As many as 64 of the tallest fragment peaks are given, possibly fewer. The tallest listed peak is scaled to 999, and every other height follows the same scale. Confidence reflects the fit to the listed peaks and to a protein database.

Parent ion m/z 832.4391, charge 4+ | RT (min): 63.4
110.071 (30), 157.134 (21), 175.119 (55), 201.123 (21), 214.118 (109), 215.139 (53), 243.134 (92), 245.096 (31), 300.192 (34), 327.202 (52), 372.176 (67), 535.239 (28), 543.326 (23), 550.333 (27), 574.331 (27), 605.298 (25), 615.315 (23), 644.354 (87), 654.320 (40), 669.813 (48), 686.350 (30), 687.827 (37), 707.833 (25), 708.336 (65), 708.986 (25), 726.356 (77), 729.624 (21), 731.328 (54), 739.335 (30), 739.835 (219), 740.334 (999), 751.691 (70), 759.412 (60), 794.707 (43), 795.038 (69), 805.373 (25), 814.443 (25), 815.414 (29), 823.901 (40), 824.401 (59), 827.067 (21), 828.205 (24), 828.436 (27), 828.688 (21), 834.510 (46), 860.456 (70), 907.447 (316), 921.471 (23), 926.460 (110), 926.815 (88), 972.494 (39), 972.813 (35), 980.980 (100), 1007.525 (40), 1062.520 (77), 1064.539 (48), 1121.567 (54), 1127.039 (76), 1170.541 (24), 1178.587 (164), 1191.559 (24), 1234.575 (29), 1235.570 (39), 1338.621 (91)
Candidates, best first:
1. SLVIHPATTTHSQLNEQELEEQGIKPGTIR (60%)
Measured neutral mass: 3325.727 Da
Assigned peaks:
110.071 30 imm(H)
157.134 21 ?
175.119 55 y1
201.123 21 b2
214.118 109 ?
215.139 53 ?
243.134 92 ?
245.096 31 ?
300.192 34 b3
327.202 52 ?
372.176 67 ?
535.239 28 ?
543.326 23 y5
550.333 27 b5
574.331 27 ?
605.298 25 ?
615.315 23 ?
644.354 87 ?
654.320 40 ?
669.813 48 ?
686.350 30 ?
687.827 37 ?
707.833 25 ?
708.336 65 ?
708.986 25 ?
726.356 77 ?
729.624 21 ?
731.328 54 ?
739.335 30 ?
739.835 219 ?
740.334 999 ?
751.691 70 ?
759.412 60 ?
794.707 43 ?
795.038 69 ?
805.373 25 ?
814.443 25 ?
815.414 29 ?
823.901 40 ?
824.401 59 ?
827.067 21 ?
828.205 24 ?
828.436 27 ?
828.688 21 ?
834.510 46 ?
860.456 70 ?
907.447 316 ?
921.471 23 ?
926.460 110 ?
926.815 88 ?
972.494 39 ?
972.813 35 ?
980.980 100 ?
1007.525 40 ?
1062.520 77 ?
1064.539 48 ?
1121.567 54 ?
1127.039 76 ?
1170.541 24 ?
1178.587 164 ?
1191.559 24 ?
1234.575 29 ?
1235.570 39 ?
1338.621 91 ?

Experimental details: enzyme=trypsin. Fragmentation by HCD; spectra measured on Orbitrap Exploris 480.